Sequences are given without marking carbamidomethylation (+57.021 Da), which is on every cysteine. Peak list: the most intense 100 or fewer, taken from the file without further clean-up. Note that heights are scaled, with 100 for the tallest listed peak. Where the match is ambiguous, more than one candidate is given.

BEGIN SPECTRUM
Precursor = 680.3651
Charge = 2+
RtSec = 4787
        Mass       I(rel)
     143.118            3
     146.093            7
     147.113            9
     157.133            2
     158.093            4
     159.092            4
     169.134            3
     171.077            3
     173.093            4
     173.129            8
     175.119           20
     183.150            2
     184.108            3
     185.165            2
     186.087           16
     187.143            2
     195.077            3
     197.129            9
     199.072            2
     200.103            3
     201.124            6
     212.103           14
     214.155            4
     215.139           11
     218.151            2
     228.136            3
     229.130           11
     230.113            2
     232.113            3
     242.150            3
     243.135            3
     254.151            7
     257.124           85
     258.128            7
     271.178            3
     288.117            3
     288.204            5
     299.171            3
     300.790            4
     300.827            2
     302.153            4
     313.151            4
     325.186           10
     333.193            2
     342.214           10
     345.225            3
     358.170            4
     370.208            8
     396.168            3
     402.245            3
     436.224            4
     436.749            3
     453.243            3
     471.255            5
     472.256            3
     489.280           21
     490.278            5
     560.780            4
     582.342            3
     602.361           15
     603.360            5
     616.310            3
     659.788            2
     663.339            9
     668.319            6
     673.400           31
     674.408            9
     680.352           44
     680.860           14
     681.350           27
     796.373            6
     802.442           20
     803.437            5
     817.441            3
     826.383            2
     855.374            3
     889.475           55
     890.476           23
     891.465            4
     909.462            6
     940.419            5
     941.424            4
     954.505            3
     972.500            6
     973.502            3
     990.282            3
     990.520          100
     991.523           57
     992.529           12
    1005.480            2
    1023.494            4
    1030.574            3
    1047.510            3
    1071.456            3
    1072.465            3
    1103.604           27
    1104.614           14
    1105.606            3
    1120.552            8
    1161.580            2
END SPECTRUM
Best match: AGQITSEALSNIR [0.99]
Formula: C56H98N18O21 | Precursor error: +0.2 ppm | Intensity explained: 66% | Backbone bonds with an ion: 10 of 12 | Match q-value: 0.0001
Ion assignments: 158.093 y(1)-NH3, 173.129 internal-LS-CO, 175.119 y(1), 186.087 internal-GQ, 187.143 internal-IT-CO, 197.129 internal-IT-H2O, 201.124 internal-LS, 214.155 internal-QI-CO, 215.139 internal-IT, 228.136 internal-NI, 229.130 a(3), 242.150 internal-QI, 257.124 b(3), 258.128 b(3) 13C, 271.178 y(2)-NH3, 288.117 internal-SEA, 288.204 y(2), 299.171 internal-GQI, 342.214 a(4), 370.208 b(4), 402.245 y(3), 453.243 b(5)-H2O, 471.255 b(5), 472.256 b(5) 13C, 489.280 y(4), 602.361 y(5), 603.360 y(5) 13C, 673.400 y(6), 674.408 y(6) 13C, 802.442 y(7), 889.475 y(8), 890.476 y(8) 13C, 990.520 y(9), 991.523 y(9) 13C, 992.529 y(9) 13C2, 1103.604 y(10), 1104.614 y(10) 13C

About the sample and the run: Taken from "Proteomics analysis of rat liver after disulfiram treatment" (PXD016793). Sample: Rattus norvegicus. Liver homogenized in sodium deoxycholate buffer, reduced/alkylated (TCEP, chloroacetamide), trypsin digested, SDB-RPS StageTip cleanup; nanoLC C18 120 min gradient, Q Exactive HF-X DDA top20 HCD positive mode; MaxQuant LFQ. Sample details: strain: Sprague-Dawley; material: liver; treatment: none (standard diet alone); dose: 0 mg/kg body weight; medium: standard diet; time: 12 weeks. Digest: trypsin. Fragmentation | HCD.